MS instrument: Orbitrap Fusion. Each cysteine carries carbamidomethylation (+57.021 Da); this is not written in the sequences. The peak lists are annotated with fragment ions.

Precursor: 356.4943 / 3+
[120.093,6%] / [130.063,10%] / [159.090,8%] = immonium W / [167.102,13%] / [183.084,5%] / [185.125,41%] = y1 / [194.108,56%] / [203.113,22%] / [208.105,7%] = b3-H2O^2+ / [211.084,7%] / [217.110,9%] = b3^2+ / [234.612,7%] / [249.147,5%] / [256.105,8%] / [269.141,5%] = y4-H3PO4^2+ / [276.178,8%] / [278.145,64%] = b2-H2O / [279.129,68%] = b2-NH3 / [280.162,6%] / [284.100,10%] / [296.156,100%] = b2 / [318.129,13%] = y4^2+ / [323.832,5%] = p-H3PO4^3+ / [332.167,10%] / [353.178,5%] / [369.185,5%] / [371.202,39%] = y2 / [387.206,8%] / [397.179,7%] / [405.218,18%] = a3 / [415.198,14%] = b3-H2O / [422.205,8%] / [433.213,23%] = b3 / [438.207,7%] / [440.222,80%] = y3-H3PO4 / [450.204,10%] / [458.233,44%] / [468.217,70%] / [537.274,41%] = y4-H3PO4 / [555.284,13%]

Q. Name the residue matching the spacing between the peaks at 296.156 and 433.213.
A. The gap is 137.057, which matches histidine (H), residue mass 137.059.

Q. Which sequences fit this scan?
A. ER[Label:13C(6)15N(4)]HPS[Phospho]WR[Label:13C(6)15N(4)], probability 99%

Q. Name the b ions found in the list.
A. b2 and b3.

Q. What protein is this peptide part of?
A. Eukaryotic translation initiation factor 4B (EIF4B, P23588), residues 402 to 408.

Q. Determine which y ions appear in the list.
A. y1, y2 and y4.

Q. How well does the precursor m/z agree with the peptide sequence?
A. The error is -0.2 ppm, given a calculated m/z of 356.4944.